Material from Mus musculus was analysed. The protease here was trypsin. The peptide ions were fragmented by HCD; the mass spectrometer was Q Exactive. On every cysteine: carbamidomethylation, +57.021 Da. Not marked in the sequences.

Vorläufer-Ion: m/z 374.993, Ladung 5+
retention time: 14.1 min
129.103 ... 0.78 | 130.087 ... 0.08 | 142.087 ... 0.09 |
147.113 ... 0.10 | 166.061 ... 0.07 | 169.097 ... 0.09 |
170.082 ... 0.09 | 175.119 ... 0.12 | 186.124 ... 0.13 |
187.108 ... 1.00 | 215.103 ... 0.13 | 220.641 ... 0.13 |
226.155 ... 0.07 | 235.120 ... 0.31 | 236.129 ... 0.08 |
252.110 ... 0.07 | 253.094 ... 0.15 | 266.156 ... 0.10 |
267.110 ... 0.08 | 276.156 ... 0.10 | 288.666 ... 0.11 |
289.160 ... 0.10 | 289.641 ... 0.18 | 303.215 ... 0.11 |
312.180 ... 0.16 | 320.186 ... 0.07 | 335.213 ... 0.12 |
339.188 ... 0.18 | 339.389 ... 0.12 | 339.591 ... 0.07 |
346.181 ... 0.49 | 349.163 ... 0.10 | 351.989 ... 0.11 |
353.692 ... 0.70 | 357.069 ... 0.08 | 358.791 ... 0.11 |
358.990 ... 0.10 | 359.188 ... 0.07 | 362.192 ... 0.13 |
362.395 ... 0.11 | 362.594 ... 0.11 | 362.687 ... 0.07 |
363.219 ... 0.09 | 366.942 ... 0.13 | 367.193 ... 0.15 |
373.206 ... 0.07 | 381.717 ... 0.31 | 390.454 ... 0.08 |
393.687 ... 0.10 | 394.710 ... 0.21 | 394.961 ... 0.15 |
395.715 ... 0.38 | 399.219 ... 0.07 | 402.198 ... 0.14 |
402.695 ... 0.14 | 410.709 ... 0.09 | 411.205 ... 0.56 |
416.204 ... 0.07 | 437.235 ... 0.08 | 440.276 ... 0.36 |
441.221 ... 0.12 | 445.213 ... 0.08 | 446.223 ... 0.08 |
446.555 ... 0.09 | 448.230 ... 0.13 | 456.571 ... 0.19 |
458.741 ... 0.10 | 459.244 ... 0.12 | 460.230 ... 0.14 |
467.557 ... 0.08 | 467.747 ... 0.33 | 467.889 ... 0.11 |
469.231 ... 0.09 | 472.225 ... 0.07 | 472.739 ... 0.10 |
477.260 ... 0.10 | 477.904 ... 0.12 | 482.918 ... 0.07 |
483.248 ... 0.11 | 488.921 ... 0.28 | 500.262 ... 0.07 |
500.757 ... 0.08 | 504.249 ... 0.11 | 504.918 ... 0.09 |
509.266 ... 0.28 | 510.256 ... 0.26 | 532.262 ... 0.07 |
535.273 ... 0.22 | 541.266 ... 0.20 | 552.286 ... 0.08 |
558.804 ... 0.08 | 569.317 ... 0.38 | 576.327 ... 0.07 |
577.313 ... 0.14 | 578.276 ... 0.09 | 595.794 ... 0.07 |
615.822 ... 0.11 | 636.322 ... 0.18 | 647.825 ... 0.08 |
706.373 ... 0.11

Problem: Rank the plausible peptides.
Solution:
1) DVKPHNVM[Oxidation]IDHEHRK | confident

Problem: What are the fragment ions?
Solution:
m/z 147.113: y1
m/z 303.215: y2
m/z 440.276: y3
m/z 220.641: y3 2+
m/z 569.317: y4
m/z 706.373: y5
m/z 353.692: y5 2+
m/z 236.129: y5 3+
m/z 411.205: y6 2+
m/z 467.747: y7 2+
m/z 541.266: y8 2+
m/z 647.825: y10 2+
m/z 510.256: y12 3+
m/z 351.989: y14 5+
m/z 215.103: b2
m/z 577.313: b5
m/z 289.160: b5 2+
m/z 346.181: b6 2+
m/z 395.715: b7 2+
m/z 469.231: b8 2+
m/z 129.103: y1-H2O
m/z 130.087: y1-NH3
m/z 552.286: y4-NH3
m/z 276.156: y4-H2O 2+
m/z 402.198: y6-H2O 2+
m/z 402.695: y6-NH3 2+
m/z 458.741: y7-H2O 2+
m/z 509.266: y8-CH4SO 2+
m/z 532.262: y8-H2O 2+
m/z 615.822: y10-CH4SO 2+
m/z 460.230: b8-H2O 2+
m/z 187.108: a2
m/z 362.192: parent-CH4SO 5+
m/z 226.155: internal-KP
m/z 235.120: internal-PH
m/z 252.110: internal-HN
m/z 253.094: internal-DH
m/z 267.110: internal-HE
m/z 349.163: internal-PHN
m/z 448.230: internal-PHNV
m/z 477.260: internal-KPHN
m/z 362.395: parent-CH4SO 5+ M+1
m/z 362.594: parent-CH4SO 5+ M+2